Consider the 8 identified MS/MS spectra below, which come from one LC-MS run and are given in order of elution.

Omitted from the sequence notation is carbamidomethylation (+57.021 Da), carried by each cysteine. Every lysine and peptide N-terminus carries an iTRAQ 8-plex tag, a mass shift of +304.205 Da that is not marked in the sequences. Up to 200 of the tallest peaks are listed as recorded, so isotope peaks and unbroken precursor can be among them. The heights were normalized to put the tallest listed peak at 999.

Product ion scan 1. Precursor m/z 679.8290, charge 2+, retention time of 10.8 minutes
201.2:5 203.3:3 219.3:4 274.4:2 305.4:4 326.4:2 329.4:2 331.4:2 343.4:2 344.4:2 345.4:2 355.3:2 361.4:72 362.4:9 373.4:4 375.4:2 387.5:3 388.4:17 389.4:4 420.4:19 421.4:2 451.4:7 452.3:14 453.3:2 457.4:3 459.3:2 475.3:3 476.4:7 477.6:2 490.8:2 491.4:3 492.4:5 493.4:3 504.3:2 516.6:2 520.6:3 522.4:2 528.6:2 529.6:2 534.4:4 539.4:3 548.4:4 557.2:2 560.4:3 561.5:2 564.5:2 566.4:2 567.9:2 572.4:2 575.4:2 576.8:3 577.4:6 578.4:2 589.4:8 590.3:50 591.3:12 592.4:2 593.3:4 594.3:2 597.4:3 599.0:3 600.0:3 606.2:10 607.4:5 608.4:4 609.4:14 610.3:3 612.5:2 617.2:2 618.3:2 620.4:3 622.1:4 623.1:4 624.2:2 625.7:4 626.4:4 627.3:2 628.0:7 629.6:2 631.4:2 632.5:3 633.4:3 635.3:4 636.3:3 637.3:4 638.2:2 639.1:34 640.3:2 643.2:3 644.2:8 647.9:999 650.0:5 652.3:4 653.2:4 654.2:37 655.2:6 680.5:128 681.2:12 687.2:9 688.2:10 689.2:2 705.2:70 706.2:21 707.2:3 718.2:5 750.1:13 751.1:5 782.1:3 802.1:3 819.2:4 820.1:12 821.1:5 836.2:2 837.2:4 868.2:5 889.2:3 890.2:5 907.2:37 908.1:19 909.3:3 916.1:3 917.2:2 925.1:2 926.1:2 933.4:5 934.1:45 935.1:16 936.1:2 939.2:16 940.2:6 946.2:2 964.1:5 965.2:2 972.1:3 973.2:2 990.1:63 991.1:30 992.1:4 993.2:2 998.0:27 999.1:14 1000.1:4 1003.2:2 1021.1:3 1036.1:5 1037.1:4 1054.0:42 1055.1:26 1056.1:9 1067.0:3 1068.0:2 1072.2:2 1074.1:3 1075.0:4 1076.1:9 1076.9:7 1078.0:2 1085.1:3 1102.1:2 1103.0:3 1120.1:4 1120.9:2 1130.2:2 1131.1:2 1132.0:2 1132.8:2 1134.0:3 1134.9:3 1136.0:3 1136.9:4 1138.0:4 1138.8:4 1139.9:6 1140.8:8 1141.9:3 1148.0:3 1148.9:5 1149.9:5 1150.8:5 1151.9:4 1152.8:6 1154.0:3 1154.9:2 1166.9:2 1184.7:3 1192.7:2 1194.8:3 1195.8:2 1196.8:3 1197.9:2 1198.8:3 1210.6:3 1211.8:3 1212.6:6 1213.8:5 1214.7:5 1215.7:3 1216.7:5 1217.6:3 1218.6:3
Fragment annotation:
mz,ion
654.2,b3
655.2,b3 iso1
705.2,y6
706.2,y6 iso1
907.2,y8
908.1,y8 iso1
Candidate: M[Oxidation]SDQTDSVR (strong, 90%)
PTMs: oxidation on M1
Precursor mass error: -1.2 ppm
Explained intensity: 8%
Bond coverage: 2 of 8

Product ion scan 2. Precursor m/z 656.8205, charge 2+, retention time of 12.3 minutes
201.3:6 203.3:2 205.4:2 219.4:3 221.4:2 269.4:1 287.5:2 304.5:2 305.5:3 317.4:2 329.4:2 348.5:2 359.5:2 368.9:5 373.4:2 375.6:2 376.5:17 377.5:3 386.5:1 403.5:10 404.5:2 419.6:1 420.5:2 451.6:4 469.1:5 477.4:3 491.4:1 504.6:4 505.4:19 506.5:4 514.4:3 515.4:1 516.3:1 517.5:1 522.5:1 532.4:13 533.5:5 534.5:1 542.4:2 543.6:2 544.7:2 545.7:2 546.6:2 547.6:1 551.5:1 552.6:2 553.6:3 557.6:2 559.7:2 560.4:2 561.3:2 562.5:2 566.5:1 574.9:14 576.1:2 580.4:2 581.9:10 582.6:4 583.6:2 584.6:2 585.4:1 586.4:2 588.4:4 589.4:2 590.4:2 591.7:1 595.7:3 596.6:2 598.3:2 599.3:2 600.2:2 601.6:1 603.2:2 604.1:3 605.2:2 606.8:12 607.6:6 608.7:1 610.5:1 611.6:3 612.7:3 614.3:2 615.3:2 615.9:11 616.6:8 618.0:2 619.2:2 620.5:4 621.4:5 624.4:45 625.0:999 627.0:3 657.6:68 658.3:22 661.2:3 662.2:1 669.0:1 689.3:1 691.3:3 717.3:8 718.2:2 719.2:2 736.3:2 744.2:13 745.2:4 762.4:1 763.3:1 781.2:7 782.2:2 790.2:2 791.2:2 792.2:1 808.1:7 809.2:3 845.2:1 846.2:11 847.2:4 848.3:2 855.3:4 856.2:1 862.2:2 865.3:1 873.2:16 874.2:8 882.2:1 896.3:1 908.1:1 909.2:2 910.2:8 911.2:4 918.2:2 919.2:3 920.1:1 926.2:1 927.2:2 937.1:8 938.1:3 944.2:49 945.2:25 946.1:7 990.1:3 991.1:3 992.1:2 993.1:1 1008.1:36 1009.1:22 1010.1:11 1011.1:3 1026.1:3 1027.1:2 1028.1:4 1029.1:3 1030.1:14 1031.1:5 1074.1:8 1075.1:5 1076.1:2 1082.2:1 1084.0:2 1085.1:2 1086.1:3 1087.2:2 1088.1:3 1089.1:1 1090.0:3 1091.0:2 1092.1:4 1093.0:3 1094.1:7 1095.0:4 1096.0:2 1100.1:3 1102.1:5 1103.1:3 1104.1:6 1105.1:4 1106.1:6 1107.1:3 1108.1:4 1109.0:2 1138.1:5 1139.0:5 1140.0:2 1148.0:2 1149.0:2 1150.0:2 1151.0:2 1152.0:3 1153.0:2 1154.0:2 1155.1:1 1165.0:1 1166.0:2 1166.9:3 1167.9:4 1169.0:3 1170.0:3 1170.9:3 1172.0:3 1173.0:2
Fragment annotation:
mz,ion
624.4,a3
Candidate: AEM[Oxidation]EEVER (strong, 90%)
PTMs: oxidation on M3
Precursor mass error: -1.4 ppm
Explained intensity: 2%
Bond coverage: 0 of 7

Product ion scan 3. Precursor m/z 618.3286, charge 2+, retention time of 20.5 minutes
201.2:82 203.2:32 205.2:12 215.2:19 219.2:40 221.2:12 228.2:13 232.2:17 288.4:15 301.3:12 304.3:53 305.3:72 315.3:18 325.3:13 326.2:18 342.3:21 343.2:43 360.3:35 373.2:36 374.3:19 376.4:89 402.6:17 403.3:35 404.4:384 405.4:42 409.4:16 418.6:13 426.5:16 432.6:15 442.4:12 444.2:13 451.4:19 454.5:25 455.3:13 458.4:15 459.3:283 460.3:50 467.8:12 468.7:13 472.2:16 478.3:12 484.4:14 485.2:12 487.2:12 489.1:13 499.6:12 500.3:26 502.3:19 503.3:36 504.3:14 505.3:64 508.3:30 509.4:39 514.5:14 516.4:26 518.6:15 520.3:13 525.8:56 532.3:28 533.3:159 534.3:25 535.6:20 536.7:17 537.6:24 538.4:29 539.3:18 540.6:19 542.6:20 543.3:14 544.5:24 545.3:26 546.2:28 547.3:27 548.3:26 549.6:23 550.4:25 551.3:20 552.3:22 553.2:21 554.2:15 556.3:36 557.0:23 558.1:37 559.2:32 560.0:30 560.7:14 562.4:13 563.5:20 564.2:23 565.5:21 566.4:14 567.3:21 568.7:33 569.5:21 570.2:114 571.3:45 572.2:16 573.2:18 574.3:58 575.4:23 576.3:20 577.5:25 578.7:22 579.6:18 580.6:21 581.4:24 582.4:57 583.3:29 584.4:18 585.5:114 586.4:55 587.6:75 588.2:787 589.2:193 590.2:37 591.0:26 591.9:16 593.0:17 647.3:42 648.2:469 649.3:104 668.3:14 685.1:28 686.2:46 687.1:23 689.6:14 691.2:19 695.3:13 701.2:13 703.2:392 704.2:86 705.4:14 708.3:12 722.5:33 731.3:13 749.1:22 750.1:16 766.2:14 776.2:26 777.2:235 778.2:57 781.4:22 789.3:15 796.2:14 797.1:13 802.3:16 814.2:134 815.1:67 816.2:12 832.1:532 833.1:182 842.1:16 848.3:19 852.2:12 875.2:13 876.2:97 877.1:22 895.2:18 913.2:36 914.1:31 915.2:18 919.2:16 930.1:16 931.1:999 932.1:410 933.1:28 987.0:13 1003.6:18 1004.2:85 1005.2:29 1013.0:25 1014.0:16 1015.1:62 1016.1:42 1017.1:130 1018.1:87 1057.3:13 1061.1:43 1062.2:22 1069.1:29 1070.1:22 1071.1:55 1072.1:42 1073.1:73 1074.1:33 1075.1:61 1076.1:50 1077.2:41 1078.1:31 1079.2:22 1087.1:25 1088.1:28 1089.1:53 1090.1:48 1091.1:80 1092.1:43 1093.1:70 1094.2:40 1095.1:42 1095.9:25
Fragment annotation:
mz,ion
404.4,b1
405.4,b1 iso1
459.3,y4
460.3,y4 iso1
505.3,a2
533.3,b2
534.3,b2 iso1
570.2,y5-H2O
571.3,y5-H2O iso1
588.2,y5
589.2,y5 iso1
648.2,b3
649.3,b3 iso1
703.2,y6
704.2,y6 iso1
777.2,b4
778.2,b4 iso1
814.2,y7-H2O
815.1,y7-H2O iso1
832.1,y7
833.1,y7 iso1
876.2,b5
877.1,b5 iso1
1004.2,b6
1005.2,b6 iso1
Candidate: VEDEVQGR (very strong, 99%)
PTMs: only the fixed ones
Precursor mass error: -2.7 ppm
Explained intensity: 43%
Bond coverage: 6 of 7
Protein: WD repeat-containing protein 81 (Wdr81, D4A929)

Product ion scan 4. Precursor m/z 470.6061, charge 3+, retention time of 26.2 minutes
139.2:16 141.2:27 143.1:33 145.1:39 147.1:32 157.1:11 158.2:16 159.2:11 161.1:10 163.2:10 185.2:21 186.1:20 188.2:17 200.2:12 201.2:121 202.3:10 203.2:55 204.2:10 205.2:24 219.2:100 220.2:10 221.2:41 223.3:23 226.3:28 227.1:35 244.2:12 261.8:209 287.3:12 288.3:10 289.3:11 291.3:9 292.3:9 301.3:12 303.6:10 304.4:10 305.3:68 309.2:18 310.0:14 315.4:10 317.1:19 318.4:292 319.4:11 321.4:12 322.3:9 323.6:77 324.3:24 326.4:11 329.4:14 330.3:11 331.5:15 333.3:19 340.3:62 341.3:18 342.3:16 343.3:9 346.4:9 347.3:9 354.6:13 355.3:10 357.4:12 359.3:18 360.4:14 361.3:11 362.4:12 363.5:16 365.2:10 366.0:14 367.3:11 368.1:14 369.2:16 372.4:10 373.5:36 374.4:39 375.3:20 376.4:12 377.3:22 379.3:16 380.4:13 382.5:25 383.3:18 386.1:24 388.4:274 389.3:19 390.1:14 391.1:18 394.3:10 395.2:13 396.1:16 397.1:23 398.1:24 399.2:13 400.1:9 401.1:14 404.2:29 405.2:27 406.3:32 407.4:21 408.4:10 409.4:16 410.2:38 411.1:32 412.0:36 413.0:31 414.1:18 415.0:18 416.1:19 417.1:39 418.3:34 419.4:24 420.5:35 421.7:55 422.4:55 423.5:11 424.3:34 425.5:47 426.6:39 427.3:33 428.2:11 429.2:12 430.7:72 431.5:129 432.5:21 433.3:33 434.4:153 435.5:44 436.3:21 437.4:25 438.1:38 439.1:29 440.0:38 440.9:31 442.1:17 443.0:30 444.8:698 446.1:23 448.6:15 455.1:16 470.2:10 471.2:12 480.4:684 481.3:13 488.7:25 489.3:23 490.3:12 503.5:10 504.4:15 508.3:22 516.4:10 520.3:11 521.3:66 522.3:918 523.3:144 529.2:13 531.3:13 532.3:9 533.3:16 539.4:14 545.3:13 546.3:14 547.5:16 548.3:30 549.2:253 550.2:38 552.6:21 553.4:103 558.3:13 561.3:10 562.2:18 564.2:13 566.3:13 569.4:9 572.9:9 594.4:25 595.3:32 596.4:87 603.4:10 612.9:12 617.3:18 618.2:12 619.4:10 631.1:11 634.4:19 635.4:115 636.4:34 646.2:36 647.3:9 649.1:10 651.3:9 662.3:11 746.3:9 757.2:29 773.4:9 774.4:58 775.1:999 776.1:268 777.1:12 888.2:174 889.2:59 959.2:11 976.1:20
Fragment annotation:
mz,ion
261.8,y2++
318.4,y3++
388.4,b4++
431.5,y5++
434.4,b1 or y1-NH3
444.8,b5++
480.4,b6++
522.3,y2
523.3,y2 iso1
549.2,b2
550.2,b2 iso1
635.4,y3
636.4,y3 iso1
646.2,b3
647.3,b3 iso1
775.1,b4
776.1,b4 iso1
888.2,b5
889.2,b5 iso1
Candidate: EDPELAK (very strong, 99%)
PTMs: only the fixed ones
Precursor mass error: -4.1 ppm
Explained intensity: 57%
Bond coverage: 5 of 6
Protein: E3 ubiquitin-protein ligase TRIP12 (Trip12, F1LP64)

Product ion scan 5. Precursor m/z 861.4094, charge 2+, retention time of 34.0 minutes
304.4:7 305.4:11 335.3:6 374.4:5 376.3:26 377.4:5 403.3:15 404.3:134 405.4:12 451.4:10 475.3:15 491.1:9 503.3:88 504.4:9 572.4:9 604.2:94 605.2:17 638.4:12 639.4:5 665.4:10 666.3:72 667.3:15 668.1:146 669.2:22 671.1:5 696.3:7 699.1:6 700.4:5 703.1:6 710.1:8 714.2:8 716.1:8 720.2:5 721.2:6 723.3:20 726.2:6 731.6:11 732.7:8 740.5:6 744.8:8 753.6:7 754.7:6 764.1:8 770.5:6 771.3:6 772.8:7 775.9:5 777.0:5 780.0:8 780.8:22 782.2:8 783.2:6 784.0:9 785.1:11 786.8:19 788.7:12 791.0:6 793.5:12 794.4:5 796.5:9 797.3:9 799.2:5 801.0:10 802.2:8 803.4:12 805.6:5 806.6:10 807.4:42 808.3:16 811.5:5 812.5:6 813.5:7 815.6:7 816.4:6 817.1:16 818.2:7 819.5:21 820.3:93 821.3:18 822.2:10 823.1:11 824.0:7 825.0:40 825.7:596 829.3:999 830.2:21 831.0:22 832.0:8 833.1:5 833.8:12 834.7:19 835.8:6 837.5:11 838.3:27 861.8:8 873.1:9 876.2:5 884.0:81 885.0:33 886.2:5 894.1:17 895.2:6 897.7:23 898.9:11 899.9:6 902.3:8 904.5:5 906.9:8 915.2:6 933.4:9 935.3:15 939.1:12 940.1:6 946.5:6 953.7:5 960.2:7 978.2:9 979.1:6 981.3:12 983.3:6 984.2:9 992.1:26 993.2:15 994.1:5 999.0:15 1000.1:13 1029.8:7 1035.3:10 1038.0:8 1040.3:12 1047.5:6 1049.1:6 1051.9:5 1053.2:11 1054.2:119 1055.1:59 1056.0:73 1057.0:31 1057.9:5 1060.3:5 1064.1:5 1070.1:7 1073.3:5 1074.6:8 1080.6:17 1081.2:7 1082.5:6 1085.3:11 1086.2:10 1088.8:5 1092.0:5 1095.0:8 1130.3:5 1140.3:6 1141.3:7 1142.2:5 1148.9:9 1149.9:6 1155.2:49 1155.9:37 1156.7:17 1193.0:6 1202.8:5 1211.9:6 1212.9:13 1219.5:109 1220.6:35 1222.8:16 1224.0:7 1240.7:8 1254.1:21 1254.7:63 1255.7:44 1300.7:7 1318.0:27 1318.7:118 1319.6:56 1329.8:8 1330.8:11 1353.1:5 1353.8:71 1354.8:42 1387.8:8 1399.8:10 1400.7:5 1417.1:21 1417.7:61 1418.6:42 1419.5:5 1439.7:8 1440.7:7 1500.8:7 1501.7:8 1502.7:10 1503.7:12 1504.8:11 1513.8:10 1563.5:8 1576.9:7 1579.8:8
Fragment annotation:
mz,ion
376.3,a1
404.3,b1
405.4,b1 iso1
503.3,b2
504.4,b2 iso1
666.3,b3
667.3,b3 iso1
668.1,y5
669.2,y5 iso1
820.3,b5-H2O
821.3,b5-H2O iso1
838.3,b5
884.0,y7
885.0,y7 iso1
1054.2,b7
1055.1,b7 iso1
1219.5,y10
1220.6,y10 iso1
1318.7,y11
1319.6,y11 iso1
Candidate: VVYGDTDSVM[Oxidation]CR (very strong, 99%)
PTMs: oxidation on M10
Precursor mass error: -1.4 ppm
Explained intensity: 25%
Bond coverage: 5 of 11
Protein: DNA polymerase delta catalytic subunit (Pold1, O54747)

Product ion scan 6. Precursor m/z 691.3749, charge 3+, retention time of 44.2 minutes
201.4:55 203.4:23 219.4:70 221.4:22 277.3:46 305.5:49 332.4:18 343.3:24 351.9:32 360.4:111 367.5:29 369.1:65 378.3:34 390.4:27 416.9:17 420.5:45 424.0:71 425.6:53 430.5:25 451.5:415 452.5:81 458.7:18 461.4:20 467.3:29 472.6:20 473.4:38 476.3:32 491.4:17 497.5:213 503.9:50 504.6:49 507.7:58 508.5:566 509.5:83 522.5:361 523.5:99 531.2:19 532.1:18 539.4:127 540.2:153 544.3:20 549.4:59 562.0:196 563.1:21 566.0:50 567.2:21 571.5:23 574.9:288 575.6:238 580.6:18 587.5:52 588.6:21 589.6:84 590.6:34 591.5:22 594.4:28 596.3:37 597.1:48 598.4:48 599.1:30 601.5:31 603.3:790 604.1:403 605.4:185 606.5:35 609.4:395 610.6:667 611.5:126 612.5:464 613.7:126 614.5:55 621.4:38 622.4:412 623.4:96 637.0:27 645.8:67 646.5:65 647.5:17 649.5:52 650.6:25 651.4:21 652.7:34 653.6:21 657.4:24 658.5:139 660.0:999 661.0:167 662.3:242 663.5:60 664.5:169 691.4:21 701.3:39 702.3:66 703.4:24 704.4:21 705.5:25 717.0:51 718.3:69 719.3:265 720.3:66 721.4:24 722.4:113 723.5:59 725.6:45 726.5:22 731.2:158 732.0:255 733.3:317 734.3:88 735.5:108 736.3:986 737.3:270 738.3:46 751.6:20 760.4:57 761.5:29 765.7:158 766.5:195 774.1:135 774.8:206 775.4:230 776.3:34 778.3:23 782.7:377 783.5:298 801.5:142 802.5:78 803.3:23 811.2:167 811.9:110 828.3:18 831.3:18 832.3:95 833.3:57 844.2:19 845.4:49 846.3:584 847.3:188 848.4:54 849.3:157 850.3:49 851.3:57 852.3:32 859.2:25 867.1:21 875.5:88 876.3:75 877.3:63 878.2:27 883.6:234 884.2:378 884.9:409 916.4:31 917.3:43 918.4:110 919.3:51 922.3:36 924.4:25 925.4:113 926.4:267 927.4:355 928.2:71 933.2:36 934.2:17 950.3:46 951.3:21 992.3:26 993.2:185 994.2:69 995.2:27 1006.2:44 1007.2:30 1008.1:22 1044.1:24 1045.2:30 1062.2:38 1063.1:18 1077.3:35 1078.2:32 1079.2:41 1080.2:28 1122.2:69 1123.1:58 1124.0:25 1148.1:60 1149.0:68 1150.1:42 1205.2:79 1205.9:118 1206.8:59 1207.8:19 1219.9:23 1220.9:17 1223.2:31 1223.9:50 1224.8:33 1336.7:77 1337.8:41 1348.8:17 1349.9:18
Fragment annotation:
mz,ion
451.5,y1
452.5,y1 iso1
497.5,b6++
508.5,y2
509.5,y2 iso1
540.2,y7++
562.0,b7++
603.3,b8-H2O++
612.5,b8++
622.4,y3
623.4,y3 iso1
660.0,b9-H2O++
662.3,b3
663.5,b3 iso1
719.3,y4-NH3
720.3,y4-NH3 iso1
733.3,b4
734.3,b4 iso1
736.3,y4
737.3,y4 iso1
774.1,b11-H2O++
782.7,b11++
811.9,b12++
846.3,b5
847.3,b5 iso1
849.3,y5
850.3,y5 iso1
1336.7,b9
1337.8,b9 iso1
Candidate: DEIAIM[Oxidation]ETINNGK (very strong, 99%)
PTMs: oxidation on M6
Precursor mass error: -2.5 ppm
Explained intensity: 40%
Bond coverage: 10 of 12
Protein: 4-trimethylaminobutyraldehyde dehydrogenase (Aldh9a1, Q9JLJ3)

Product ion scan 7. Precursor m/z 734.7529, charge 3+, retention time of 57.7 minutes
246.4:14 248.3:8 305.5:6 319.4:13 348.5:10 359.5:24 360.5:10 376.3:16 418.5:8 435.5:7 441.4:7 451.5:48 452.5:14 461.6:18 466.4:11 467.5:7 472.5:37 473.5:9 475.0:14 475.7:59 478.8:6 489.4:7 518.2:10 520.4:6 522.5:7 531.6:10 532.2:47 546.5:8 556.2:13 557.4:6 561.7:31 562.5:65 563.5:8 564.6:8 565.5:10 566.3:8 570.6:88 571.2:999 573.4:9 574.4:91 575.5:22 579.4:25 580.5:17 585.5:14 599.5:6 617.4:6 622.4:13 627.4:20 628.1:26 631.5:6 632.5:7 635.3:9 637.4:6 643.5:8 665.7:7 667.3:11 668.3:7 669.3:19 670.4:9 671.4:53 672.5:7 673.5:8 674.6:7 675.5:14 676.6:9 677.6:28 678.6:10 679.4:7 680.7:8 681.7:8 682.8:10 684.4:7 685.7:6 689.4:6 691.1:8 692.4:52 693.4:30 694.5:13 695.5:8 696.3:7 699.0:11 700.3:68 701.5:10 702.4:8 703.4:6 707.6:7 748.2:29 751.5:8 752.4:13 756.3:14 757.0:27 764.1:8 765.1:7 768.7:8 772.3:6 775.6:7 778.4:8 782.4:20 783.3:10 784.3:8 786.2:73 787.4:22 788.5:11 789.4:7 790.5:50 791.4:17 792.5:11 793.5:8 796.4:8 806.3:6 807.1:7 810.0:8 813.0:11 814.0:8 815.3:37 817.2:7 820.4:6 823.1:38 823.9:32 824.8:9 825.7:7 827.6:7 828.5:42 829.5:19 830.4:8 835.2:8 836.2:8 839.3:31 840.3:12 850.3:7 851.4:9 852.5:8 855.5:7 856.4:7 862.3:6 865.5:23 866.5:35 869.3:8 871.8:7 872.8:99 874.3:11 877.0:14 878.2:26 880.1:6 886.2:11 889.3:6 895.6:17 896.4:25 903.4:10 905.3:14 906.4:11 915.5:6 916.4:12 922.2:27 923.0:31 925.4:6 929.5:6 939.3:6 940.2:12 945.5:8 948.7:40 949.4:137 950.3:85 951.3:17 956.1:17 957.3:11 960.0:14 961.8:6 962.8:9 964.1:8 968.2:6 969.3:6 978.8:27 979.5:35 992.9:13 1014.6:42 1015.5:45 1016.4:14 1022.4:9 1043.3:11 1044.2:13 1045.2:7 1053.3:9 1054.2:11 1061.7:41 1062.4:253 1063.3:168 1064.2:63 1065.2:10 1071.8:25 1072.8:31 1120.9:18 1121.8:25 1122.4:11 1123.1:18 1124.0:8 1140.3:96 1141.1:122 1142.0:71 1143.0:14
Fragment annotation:
mz,ion
570.6,y10++
574.4,b3
575.5,b3 iso1
671.4,b4
672.5,b4 iso1
786.2,b5
828.5,y7
829.5,y7 iso1
949.4,b6
950.3,b6 iso1
1014.6,b16++
1062.4,b7
1063.3,b7 iso1
1140.3,y10
Candidate: LGVPDYIPSQQDILLAR (very strong, 99%)
PTMs: only the fixed ones
Precursor mass error: +0.3 ppm
Explained intensity: 23%
Bond coverage: 7 of 16
Protein: Guanine nucleotide-binding protein subunit alpha-13 (Gna13, Q6Q7Y5)

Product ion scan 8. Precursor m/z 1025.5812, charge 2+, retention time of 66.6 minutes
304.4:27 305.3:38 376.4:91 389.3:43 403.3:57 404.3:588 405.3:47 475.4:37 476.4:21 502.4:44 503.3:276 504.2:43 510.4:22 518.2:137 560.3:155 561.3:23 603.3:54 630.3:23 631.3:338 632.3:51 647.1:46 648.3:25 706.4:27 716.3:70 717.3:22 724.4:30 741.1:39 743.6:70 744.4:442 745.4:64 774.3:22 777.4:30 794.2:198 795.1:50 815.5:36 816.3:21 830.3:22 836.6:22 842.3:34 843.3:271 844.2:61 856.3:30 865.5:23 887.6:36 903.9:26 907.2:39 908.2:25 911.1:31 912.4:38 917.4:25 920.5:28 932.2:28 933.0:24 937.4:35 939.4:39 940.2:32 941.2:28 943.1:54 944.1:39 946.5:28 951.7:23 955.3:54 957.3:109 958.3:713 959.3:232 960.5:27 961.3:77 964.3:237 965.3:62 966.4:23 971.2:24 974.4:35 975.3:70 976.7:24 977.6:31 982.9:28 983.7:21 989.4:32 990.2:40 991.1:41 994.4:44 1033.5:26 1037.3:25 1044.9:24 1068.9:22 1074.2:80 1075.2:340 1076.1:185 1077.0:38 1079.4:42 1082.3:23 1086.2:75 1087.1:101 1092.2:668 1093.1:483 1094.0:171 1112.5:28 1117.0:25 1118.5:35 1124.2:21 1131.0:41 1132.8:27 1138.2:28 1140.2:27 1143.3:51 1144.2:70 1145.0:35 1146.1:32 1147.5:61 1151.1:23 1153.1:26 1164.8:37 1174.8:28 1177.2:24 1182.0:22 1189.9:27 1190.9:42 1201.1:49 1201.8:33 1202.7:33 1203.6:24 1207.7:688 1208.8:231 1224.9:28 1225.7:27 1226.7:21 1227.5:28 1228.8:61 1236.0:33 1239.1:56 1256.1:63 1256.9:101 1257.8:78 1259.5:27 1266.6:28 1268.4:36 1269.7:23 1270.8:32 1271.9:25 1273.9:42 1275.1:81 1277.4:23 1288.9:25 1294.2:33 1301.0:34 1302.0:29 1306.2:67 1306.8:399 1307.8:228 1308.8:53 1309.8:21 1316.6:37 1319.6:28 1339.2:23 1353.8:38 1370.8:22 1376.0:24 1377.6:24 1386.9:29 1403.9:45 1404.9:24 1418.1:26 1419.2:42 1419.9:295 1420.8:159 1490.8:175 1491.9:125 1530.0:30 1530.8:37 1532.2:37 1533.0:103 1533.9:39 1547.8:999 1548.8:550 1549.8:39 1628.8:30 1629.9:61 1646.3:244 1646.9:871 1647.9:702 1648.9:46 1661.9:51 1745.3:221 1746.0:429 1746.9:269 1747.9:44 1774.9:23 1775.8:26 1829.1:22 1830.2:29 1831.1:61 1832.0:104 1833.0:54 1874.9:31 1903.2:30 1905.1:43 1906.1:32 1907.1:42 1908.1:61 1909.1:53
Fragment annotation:
mz,ion
376.4,a1
404.3,b1
405.3,b1 iso1
503.3,b2
504.2,b2 iso1
518.2,y4
560.3,b3
561.3,b3 iso1
603.3,a4
631.3,b4
632.3,b4 iso1
744.4,b5
745.4,b5 iso1
794.2,y6
795.1,y6 iso1
843.3,b6
844.2,b6 iso1
958.3,b7
959.3,b7 iso1
964.3,y8
965.3,y8 iso1
1092.2,y9
1093.1,y9 iso1
1207.7,y10
1208.8,y10 iso1
1306.8,y11
1307.8,y11 iso1
1419.9,y12
1420.8,y12 iso1
1490.8,y13
1491.9,y13 iso1
1533.0,b12
1533.9,b12 iso1
1547.8,y14
1548.8,y14 iso1
1646.9,y15
1647.9,y15 iso1
1661.9,b13
1774.9,b14
1775.8,b14 iso1
Candidate: VVGALVDQGIFEELTR (very strong, 99%)
PTMs: only the fixed ones
Precursor mass error: +3.2 ppm
Explained intensity: 59%
Bond coverage: 12 of 15

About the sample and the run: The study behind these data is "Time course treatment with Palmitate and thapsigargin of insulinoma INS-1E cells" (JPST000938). Species of origin: Rattus rattus. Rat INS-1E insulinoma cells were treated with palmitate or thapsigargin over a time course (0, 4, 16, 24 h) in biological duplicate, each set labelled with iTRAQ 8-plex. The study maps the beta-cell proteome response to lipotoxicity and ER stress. Sample details: material: INS-1E insulinoma cells; strain: INS-1E. Digest: trypsin. Instrument used: LTQ Orbitrap Velos. Fragmentation used: CID. Fragment m/z values are accurate only to about 0.5.